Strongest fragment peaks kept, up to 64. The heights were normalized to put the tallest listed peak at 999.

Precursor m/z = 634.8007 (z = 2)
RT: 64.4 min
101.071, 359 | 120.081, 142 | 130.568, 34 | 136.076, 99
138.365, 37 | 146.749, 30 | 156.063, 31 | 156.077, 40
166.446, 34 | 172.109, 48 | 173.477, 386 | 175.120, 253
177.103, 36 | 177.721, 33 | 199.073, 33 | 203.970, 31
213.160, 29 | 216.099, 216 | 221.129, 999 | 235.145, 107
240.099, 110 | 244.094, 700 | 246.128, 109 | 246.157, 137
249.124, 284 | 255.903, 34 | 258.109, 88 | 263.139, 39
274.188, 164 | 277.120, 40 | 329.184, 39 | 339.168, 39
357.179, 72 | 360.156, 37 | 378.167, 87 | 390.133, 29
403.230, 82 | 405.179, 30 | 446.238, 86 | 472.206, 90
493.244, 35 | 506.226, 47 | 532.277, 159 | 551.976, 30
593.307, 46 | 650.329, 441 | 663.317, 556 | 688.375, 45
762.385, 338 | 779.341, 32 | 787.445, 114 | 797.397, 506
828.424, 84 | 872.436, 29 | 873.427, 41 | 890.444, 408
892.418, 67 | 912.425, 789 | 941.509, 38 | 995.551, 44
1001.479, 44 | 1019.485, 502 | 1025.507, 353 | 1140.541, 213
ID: (cam)-ADIDFGFAEAR (confidence 0.70); something else (confidence 0.30)
Fragment ions: 101.071 = a1; 120.081 = F immonium; 175.120 = y1; 216.099 = a2; 244.094 = b2; 246.157 = y2; 329.184 = a3; 339.168 = b3-H2O; 357.179 = b3; 405.179 = GFAE internal; 446.238 = y4; 472.206 = b4; 593.307 = y5; 650.329 = y6; 797.397 = y7; 912.425 = y8; 1025.507 = y9; 1140.541 = y10
Probable second peptide in the scan: TFEQVMEEVR, charge 2, m/z 634.30; its peaks: 249.124 = b2; 274.188 = y2; 378.167 = b3; 403.230 = y3; 506.226 = b4; 532.277 = y4; 663.317 = y5; 762.385 = y6; 890.444 = y7; 1019.485 = y8

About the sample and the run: The specimen is from Nitratidesulfovibrio vulgaris str. Hildenborough. Recorded for this sample: strain: Hildenborough DSM 644; material: whole cell pellet; treatment: no sulfamethoxazole; dose: 0 µM; medium: hydrogen, acetate, sulfate; time: day 31, late stationary phase; extract: tryptic digest of crude extract. Enzyme used for proteolysis: trypsin. Instrument: Orbitrap Fusion (fragmentation by HCD).